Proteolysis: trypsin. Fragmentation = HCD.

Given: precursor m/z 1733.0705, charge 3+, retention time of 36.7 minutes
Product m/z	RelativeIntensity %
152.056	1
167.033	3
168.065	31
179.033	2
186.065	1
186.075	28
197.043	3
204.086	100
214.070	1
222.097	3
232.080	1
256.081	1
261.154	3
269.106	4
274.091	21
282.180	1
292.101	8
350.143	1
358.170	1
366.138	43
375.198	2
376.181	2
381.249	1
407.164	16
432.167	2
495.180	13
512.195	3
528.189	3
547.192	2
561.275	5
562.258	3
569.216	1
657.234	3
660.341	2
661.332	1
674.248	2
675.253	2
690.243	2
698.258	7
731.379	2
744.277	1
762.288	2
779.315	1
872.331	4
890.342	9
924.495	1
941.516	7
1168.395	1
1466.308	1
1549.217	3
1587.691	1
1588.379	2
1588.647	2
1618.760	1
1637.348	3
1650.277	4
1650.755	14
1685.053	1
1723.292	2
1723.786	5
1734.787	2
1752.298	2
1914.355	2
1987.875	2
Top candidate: none found